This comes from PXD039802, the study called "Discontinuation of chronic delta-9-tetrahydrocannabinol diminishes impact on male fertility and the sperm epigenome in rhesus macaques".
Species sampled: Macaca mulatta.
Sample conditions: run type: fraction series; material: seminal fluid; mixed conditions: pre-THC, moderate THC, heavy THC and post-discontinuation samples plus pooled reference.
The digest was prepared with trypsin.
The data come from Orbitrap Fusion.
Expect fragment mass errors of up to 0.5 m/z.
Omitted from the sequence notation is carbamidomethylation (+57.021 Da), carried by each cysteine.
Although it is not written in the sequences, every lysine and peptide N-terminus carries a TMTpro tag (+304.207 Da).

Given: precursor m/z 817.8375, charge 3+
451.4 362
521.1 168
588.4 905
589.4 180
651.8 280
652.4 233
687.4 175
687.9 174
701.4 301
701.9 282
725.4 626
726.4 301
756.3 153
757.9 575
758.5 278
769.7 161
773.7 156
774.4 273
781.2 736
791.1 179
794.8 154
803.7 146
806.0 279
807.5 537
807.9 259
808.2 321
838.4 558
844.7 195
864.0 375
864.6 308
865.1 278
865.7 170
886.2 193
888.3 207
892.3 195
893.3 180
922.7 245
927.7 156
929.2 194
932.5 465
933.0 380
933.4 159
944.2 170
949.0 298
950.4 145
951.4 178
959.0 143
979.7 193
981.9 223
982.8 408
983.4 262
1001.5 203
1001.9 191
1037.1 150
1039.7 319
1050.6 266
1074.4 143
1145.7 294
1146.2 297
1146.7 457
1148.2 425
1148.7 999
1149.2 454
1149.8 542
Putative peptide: SKGHFHVIVIHHK
Reliability: high, 99%
Mods: only the fixed ones | Chemical formula: C96[13C]21H186N26[15N]6O24 | Mass error: +2.5 ppm | Bond coverage: 7 of 12 | Neutral mass: 2450.491 Da | Stretches of unproven order: S1-H6
Peak labels:
451.4 362 y1
521.1 168 n/a
588.4 905 y2
589.4 180 y2 13C
651.8 280 b6^2
652.4 233 n/a
687.4 175 n/a
687.9 174 n/a
701.4 301 b7^2
701.9 282 n/a
725.4 626 y3
726.4 301 y3 13C
756.3 153 n/a
757.9 575 b8^2
758.5 278 n/a
769.7 161 n/a
773.7 156 n/a
774.4 273 n/a
781.2 736 n/a
791.1 179 n/a
794.8 154 n/a
803.7 146 n/a
806.0 279 n/a
807.5 537 b9^2
807.9 259 n/a
808.2 321 n/a
838.4 558 y4
844.7 195 n/a
864.0 375 b10^2
864.6 308 n/a
865.1 278 n/a
865.7 170 n/a
886.2 193 n/a
888.3 207 n/a
892.3 195 n/a
893.3 180 n/a
922.7 245 n/a
927.7 156 n/a
929.2 194 n/a
932.5 465 b11^2
933.0 380 n/a
933.4 159 n/a
944.2 170 n/a
949.0 298 n/a
950.4 145 n/a
951.4 178 n/a
959.0 143 n/a
979.7 193 n/a
981.9 223 n/a
982.8 408 n/a
983.4 262 n/a
1001.5 203 b4-NH3 or b12^2
1001.9 191 n/a
1037.1 150 n/a
1039.7 319 n/a
1050.6 266 y6
1074.4 143 n/a
1145.7 294 n/a
1146.2 297 n/a
1146.7 457 n/a
1148.2 425 n/a
1148.7 999 n/a
1149.2 454 n/a
1149.8 542 n/a